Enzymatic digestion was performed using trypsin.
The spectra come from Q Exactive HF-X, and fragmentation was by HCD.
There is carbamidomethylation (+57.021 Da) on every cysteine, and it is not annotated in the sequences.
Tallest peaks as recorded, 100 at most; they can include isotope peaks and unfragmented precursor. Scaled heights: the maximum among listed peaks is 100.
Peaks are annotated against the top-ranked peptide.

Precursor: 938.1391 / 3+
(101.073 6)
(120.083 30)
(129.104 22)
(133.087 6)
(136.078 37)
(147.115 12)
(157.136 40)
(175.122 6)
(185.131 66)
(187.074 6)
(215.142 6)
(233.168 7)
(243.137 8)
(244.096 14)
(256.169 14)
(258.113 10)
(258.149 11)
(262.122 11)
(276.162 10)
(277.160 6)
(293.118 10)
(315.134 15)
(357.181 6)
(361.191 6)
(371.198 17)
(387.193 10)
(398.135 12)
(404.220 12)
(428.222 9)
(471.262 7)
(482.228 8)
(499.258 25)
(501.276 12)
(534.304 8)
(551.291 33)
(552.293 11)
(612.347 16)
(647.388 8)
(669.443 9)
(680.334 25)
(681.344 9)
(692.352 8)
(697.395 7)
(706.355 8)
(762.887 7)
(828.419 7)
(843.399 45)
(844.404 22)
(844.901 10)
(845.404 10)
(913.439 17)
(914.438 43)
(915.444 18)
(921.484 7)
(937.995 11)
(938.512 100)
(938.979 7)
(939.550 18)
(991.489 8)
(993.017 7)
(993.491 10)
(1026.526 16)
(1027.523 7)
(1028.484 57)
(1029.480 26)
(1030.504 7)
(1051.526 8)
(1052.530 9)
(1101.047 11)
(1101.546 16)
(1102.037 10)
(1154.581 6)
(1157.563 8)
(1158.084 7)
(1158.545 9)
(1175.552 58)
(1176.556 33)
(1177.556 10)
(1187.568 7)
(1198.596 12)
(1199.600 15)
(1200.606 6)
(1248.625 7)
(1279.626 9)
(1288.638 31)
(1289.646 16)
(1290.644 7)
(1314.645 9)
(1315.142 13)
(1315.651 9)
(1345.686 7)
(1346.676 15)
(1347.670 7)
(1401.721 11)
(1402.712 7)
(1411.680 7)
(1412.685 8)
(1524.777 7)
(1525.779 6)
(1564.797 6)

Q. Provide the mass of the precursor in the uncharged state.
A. Mass (neutral) 2811.395 Da, computed as (m/z − 1.00728) × 3.

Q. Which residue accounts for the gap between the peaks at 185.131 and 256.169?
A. A gap of 71.038 fits alanine (A), residue mass 71.037.

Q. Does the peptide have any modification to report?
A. Modifications to report: none.

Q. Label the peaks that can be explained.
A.
  185.131 b2
  1175.552 y9
  1028.484 y8
  843.399 y6
  914.438 y7
  157.136 a2
  136.078 imm Y
  551.291 y4
  1176.556 y9 isotope
  1288.638 y10
  120.083 imm F
  1029.480 y8 isotope
  680.334 y5
  499.258 b5
  844.404 y6 isotope
  129.104 y1-H2O
  915.444 y7 isotope
  371.198 b4
  612.347 b6
  1101.546 y17^2 isotope
  1289.646 y10 isotope
  315.134 int ADQ
  244.096 int DQ
  256.169 b3
  1315.142 y21^2 isotope
  404.220 y3
  147.115 y1
  258.149 y2-H2O
  262.122 int FN
  1401.721 y11
  1101.047 y17^2
  552.293 y4 isotope
  845.404 y6 2nd isotope
  293.118 int EY
  258.113 int QE
  276.162 y2
  1177.556 y9 2nd isotope
  387.193 y3-NH3
  1315.651 y21^2 2nd isotope
  428.222 int ADQI
  1314.645 y21^2
  706.355 b12^2
  482.228 b5-NH3
  692.352 y11-H2O^2
  1412.685 b12 isotope
  991.489 b9
  1248.625 b11
  1290.644 y10 2nd isotope
  1524.777 b13
  471.262 a5
  828.419 b8
  1411.680 b12
  762.887 b13^2
  277.160 int YL
  357.181 int DQI
  101.073 imm Q
  187.074 int AD
  1525.779 b13 isotope
  1564.797 y12
  215.142 int IT

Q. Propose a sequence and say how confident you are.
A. LAADQITDYKEYLLFNAYEFQEK
ID confidence: 0.99

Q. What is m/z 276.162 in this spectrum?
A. m/z: 276.162 | Ion: y2 | Description: the last 2 residues (EK), charge 1+

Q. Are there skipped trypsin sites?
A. 1 skipped, after K10.

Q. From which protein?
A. Uncharacterized protein (BTBSAS_10177, A0A1D2LF27, Brochothrix thermosphacta), residues 19 to 41.

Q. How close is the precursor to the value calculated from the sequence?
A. Compared with the calculated m/z (938.1287), the error amounts to +11.1 ppm.